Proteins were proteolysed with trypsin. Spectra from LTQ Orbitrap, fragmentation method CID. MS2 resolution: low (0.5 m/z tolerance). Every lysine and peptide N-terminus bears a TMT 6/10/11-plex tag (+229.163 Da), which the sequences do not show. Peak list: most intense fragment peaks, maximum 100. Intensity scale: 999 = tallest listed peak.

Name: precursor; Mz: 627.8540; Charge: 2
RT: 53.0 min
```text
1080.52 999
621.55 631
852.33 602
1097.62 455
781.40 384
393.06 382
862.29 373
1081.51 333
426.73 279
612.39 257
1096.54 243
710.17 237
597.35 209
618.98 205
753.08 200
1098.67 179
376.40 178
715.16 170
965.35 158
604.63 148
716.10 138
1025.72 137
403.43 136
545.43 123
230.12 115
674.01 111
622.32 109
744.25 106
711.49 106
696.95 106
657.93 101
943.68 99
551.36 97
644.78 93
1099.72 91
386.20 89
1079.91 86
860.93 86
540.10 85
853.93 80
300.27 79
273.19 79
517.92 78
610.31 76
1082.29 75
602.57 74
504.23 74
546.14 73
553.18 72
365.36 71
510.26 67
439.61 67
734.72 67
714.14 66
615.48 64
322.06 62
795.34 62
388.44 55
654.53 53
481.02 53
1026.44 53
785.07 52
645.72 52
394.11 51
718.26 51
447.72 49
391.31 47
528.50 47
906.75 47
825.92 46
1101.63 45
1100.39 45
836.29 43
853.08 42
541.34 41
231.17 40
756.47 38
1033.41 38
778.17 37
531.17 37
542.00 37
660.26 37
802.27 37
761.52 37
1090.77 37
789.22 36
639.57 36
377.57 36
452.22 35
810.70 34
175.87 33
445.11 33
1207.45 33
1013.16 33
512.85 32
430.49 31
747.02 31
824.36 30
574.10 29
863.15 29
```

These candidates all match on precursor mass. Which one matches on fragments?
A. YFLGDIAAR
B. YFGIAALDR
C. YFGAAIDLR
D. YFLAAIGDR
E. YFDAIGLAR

(B)
Match counts for b and y ions: 11 for A, 14 for B, 9 for C, 9 for D and 6 for E.

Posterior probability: 99%
Peak annotations:
m/z 386.20: y3-NH3
m/z 393.06: b1
m/z 394.11: b1+i
m/z 540.10: b2
m/z 597.35: b3
m/z 618.98: prec-H2O²⁺
m/z 710.17: b4
m/z 715.16: y7
m/z 781.40: b5
m/z 852.33: b6
m/z 862.29: y8
m/z 863.15: y8+i
m/z 965.35: b7
m/z 1080.52: b8
m/z 1081.51: b8+i